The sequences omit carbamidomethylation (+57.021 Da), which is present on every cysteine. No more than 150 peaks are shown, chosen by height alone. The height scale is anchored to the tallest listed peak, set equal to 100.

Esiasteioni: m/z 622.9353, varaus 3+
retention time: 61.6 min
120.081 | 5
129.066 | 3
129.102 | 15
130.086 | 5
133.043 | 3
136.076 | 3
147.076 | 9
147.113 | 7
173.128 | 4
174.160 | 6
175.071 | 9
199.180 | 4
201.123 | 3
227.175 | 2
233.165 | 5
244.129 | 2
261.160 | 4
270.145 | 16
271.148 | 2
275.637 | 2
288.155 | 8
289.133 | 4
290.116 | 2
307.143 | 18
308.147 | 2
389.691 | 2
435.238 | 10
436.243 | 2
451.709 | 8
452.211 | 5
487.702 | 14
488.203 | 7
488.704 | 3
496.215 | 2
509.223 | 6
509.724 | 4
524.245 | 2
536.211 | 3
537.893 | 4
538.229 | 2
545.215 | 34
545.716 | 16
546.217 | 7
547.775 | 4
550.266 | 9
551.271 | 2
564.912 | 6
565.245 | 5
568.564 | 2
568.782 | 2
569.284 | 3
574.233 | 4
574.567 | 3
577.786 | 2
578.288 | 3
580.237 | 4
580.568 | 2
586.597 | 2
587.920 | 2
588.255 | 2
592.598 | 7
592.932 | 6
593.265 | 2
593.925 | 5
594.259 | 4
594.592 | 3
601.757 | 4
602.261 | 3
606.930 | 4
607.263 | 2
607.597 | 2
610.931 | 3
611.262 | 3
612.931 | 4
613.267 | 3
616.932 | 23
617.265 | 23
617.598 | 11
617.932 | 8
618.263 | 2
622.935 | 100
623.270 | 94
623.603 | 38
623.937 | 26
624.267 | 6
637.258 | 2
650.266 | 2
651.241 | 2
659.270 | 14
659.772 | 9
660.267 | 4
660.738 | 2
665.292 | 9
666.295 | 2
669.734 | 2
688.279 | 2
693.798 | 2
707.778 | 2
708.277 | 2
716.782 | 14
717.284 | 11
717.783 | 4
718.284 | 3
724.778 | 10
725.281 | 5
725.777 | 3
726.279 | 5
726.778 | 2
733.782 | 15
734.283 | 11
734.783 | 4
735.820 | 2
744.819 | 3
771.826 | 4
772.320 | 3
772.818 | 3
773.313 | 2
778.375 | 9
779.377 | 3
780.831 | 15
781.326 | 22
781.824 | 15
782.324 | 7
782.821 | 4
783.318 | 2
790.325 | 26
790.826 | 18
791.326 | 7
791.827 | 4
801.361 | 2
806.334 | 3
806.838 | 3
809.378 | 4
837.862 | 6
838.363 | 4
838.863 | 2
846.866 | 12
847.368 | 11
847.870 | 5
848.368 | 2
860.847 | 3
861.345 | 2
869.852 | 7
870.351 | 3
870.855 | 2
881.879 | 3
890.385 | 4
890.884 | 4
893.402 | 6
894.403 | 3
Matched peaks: 147.113 -> y1; 307.143 -> y2; 435.238 -> y3; 550.266 -> y4; 275.637 -> y4 2+; 665.292 -> y5; 778.375 -> y6; 389.691 -> y6 2+; 893.402 -> y7; 733.782 -> y11 2+; 790.325 -> y12 2+; 846.866 -> y13 2+; 564.912 -> y13 3+; 890.385 -> y14 2+; 593.925 -> y14 3+; 175.071 -> b2; 288.155 -> b3; 780.831 -> b13 2+; 860.847 -> b14 2+; 129.102 -> y1-H2O; 130.086 -> y1-NH3; 289.133 -> y2-H2O; 290.116 -> y2-NH3; 651.241 -> y10-H2O 2+; 724.778 -> y11-H2O 2+; 781.326 -> y12-H2O 2+; 837.862 -> y13-H2O 2+; 270.145 -> b3-H2O; 771.826 -> b13-H2O 2+; 147.076 -> a2; 616.932 -> precursor-H2O 3+; 622.935 -> precursor 3+; 173.128 -> int SI-CO; 199.180 -> int IL-CO; 201.123 -> int SI; 227.175 -> int IL; 233.165 -> int LF-CO; 244.129 -> int DK; 261.160 -> int LF; 120.081 -> imm. F; 133.043 -> imm. C(cam); 271.148 -> b3-H2O isotope; 308.147 -> y2 isotope; 436.243 -> y3 isotope; 551.271 -> y4 isotope; 565.245 -> y13 3+ isotope; 594.259 -> y14 3+ isotope; 594.592 -> y14 3+ 2nd isotope; 617.265 -> precursor-H2O 3+ isotope; 617.598 -> precursor-H2O 3+ 2nd isotope; 617.932 -> precursor-H2O 3+ 3rd isotope; 623.270 -> precursor 3+ isotope; 623.603 -> precursor 3+ 2nd isotope; 623.937 -> precursor 3+ 3rd isotope; 666.295 -> y5 isotope; 725.281 -> y11-H2O 2+ isotope; 725.777 -> y11-H2O 2+ 2nd isotope; 734.283 -> y11 2+ isotope; 734.783 -> y11 2+ 2nd isotope; 779.377 -> y6 isotope; 781.824 -> y12-H2O 2+ isotope; 782.324 -> y12-H2O 2+ 2nd isotope; 782.821 -> y12-H2O 2+ 3rd isotope; 790.826 -> y12 2+ isotope; 791.326 -> y12 2+ 2nd isotope; 791.827 -> y12 2+ 3rd isotope; 838.363 -> y13-H2O 2+ isotope; 838.863 -> y13-H2O 2+ 2nd isotope; 847.368 -> y13 2+ isotope; 847.870 -> y13 2+ 2nd isotope; 848.368 -> y13 2+ 3rd isotope; 861.345 -> b14 2+ isotope; 890.884 -> y14 2+ isotope; 894.403 -> y7 isotope
Candidates, best first:
1) SSILFLCDDLDDKCK and a calcium ion in place of two protons (+37.947 Da), position not fixed by the fragments, 0.90
From protein: pH-regulated antigen PRA1 (PRA1, P87020) | Protein positions: 109-123

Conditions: Species sampled: Candida albicans. Conditions of this sample: strain: SC5314; material: biofilm-derived extracellular vesicles; medium: RPMI 1640 with HEPES; time: 48 h biofilm growth. The sample was digested using trypsin. The mass spectrometer was Q Exactive HF.